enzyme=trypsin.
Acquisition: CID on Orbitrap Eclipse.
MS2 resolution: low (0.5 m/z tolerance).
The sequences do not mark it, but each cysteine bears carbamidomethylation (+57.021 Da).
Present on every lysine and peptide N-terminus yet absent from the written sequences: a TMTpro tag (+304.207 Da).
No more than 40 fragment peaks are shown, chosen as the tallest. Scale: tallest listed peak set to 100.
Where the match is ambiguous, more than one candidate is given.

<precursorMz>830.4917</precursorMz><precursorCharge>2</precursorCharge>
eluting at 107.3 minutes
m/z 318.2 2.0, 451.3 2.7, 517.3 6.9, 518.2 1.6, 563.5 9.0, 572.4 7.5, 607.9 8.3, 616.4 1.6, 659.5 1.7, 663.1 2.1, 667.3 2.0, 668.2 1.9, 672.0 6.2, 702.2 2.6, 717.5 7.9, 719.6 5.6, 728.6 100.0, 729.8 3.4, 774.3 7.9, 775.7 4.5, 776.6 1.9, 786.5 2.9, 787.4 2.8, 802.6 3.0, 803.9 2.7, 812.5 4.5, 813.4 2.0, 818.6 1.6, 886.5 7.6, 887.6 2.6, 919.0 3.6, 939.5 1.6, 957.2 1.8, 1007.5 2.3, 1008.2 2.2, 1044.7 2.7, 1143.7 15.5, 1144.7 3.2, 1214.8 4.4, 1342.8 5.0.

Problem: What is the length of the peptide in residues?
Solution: 12 residues long.

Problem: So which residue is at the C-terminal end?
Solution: W = tryptophan.

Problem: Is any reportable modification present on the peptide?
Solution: No reportable modification.

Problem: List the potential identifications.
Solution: LLQQVGTVAQLW (confidence 99%)

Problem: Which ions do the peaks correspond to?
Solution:
318.2  y2
517.3  y4
518.2  y4 isotope
616.4  y5
659.5  b3
717.5  y6
774.3  y7
886.5  b5
887.6  b5 isotope
1044.7  b7
1143.7  b8
1144.7  b8 isotope
1214.8  b9
1342.8  b10

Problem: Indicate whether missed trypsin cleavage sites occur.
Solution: Count: 0.

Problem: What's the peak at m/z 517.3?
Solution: m/z 517.3 corresponds to y4, i.e. the last 4 residues (AQLW), charge 1+.